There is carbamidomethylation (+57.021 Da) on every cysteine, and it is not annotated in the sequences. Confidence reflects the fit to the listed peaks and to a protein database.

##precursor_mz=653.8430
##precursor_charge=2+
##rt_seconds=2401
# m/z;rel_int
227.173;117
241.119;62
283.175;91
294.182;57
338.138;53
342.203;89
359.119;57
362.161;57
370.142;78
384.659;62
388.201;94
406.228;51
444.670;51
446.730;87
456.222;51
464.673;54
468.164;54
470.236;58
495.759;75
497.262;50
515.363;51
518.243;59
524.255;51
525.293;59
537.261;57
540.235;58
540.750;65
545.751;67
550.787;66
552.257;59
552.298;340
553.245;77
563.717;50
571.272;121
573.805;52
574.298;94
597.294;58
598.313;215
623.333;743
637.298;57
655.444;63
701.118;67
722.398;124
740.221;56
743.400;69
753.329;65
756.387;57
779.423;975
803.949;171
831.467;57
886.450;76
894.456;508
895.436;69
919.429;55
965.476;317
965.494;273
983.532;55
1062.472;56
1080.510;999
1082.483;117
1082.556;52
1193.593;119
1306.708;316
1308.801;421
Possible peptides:
  ILDADGVAFVMR [99%]
Modified residues: none; Molecular formula: C58H95N15O17S; Calculated monoisotopic mass: 1305.6751 Da; Bond coverage: 8 of 11; Order not fixed by the main ion series: F9-R12
Peak assignments: y10 at 1080.510, y7 at 779.423, y5 at 623.333, y8 at 894.456, y4 at 552.298, y9 at 965.494, y6 at 722.398, y11 at 1193.593, b2 at 227.173, y3-NH3 at 388.201, b3 at 342.203, y10^2 at 540.750, y11^2 at 597.294, internal DADG at 359.119, b10-H2O at 983.532

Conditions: This one is from Caulobacter vibrioides NA1000. Experimental condition: strain: NA1000; material: whole cells. The proteins were cleaved with trypsin. The measurements were made on timsTOF Pro.